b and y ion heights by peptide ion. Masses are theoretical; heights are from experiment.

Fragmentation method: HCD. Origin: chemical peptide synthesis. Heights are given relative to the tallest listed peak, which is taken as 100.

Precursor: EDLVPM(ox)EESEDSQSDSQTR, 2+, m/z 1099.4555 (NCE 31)
175.1190 <2> "y1"; 245.0768 <33> "b2"; 276.1666 <3> "y2"; 358.1609 <45> "b3"; 404.2252 <2> "y3";
457.2293 <3> "b4"; 491.2572 <18> "y4"; 606.2842 <5> "y5"; 693.3162 <12> "y6"; 821.3748 <8> "y7";
871.3445 <100> "y15++"; 908.4068 <25> "y8"; 920.8787 <6> "y16++"; 1023.4338 <13> "y9"; 1152.4763 <10> "y10";
1239.5084 <23> "y11"; 1368.5510 <9> "y12"; 1497.5935 <11> "y13"; 1741.6818 <16> "y15"

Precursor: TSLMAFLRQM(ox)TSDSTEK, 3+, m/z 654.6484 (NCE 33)
147.1128 <30> "y1"; 189.0870 <37> "b2"; 276.1554 <12> "y2"; 302.1711 <22> "b3"; 377.2031 <9> "y3";
464.2351 <32> "y4"; 579.2620 <5> "y5"; 599.7720 <11> "y10++"; 656.3141 <18> "y11++"; 666.2941 <10> "y6";
729.8483 <39> "y12++"; 765.3669 <100> "y13++"; 767.3417 <6> "y7"; 830.8871 <86> "y14++"; 887.4291 <33> "y15++";
930.9451 <11> "y16++"

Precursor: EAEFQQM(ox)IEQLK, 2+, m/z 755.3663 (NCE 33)
147.1128 <70> "y1"; 201.0870 <86> "b2"; 260.1969 <68> "y2"; 330.1296 <88> "b3"; 388.2554 <55> "y3";
453.2417 <5> "y7++"; 477.1980 <8> "b4"; 517.2980 <100> "y4"; 590.8052 <14> "y9++"; 605.2566 <6> "b5";
630.3821 <61> "y5"; 733.3151 <5> "b6"; 777.4175 <57> "y6"; 880.3505 <4> "b7"; 905.4761 <67> "y7";
993.4346 <2> "b8"; 1033.5347 <38> "y8"; 1122.4772 <1> "b9"; 1180.6030 <28> "y9"; 1309.6456 <7> "y10"

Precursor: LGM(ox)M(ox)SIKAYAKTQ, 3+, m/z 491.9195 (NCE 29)
147.0764 <13> "y1"; 171.1128 <12> "b2"; 248.1241 <26> "y2"; 305.6634 <2> "y5++"; 318.1482 <4> "b3";
341.1819 <1> "y6++"; 376.2191 <9> "y3"; 405.2294 <10> "y7++"; 432.7195 <4> "b8++"; 447.2562 <16> "y4";
461.7715 <2> "y8++"; 465.1836 <2> "b4"; 505.2875 <5> "y9++"; 552.2156 <5> "b5"; 578.8052 <14> "y10++";
610.3195 <16> "y5"; 652.3229 <21> "y11++"; 664.3411 <3> "b12++"; 665.2997 <3> "b6"; 680.8336 <100> "y12++";
793.3947 <1> "b7"; 809.4516 <9> "y7"; 864.4318 <2> "b8"; 1009.5677 <3> "y9"

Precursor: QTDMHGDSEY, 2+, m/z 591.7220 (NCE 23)
182.0812 <100> "y1"; 230.1135 <8> "b2"; 398.1558 <8> "y3"; 501.1851 <38> "b9++"; 707.2631 <4> "y6";
785.2883 <4> "b7"; 838.3036 <8> "y7"; 872.3203 <8> "b8"; 953.3306 <19> "y8"; 1001.3629 <35> "b9";
1054.3782 <8> "y9"

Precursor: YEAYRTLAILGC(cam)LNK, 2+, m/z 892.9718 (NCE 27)
147.1128 <29> "y1"; 261.1557 <69> "y2"; 293.1132 <20> "b2"; 364.1503 <9> "b3"; 374.2398 <33> "y3";
534.2704 <17> "y4"; 541.2875 <5> "b9++"; 591.2919 <57> "y5"; 597.8295 <12> "b10++"; 626.3402 <6> "b11++";
683.3148 <10> "b5"; 704.3760 <63> "y6"; 706.3556 <10> "b12++"; 711.4003 <6> "y12++"; 746.9189 <84> "y13++";
784.3624 <6> "b6"; 817.4600 <23> "y7"; 819.9191 <10> "b14++"; 888.4971 <22> "y8"; 897.4465 <21> "b7";
968.4836 <46> "b8"; 1001.5812 <7> "y9"; 1081.5676 <100> "b9"; 1102.6289 <6> "y10"; 1194.6517 <83> "b10";
1251.6732 <32> "b11"; 1258.7300 <5> "y11"; 1411.7039 <43> "b12"; 1492.8304 <4> "y13"; 1524.7880 <44> "b13";
1638.8308 <18> "b14"

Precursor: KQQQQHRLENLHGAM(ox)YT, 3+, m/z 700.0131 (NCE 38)
120.0655 <13> "y1"; 257.1608 <10> "b2"; 283.1288 <10> "y2"; 385.2194 <4> "b3"; 430.1642 <4> "y3";
467.7519 <3> "b7++"; 524.2939 <6> "b8++"; 588.8152 <8> "b9++"; 645.8367 <67> "b10++"; 695.2817 <4> "y6";
702.3787 <100> "b11++"; 770.9082 <27> "b12++"; 778.3954 <8> "b6"; 799.4189 <20> "b13++"; 834.9375 <19> "b14++"